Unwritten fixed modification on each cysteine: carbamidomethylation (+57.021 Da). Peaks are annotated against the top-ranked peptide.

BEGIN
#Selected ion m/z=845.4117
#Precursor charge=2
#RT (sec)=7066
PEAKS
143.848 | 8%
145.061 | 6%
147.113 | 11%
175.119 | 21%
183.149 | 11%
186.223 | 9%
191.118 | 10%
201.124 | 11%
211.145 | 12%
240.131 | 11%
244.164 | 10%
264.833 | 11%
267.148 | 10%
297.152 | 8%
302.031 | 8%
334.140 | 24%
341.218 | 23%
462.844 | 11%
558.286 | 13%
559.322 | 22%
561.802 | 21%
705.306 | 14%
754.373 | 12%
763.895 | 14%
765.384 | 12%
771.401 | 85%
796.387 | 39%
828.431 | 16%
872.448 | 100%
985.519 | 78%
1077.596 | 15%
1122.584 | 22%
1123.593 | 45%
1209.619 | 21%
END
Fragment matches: y1 = 175.119, a2 = 191.118, b3 = 334.140, y5 = 559.322, y10^2 = 561.802, b6 = 705.306, y7-NH3 = 754.373, y7 = 771.401, y8 = 872.448, y9 = 985.519, y10 = 1122.584, y11 = 1209.619
Sequence: AFDFSHLTPDEALAR (prob. 0.99)
Modifications: none
Error: -4.1 ppm
Matched intensity: 58%
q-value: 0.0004
Organism: Bdellovibrio bacteriovorus
Measured neutral mass: 1688.809 Da

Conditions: Sample conditions: organism: Bdellovibrio bacteriovorus; material: cells; extract: whole cell extract; method: Q Exactive, HCD, 120 min gradient. The proteins were cleaved with trypsin. For these spectra the fragmentation method was HCD.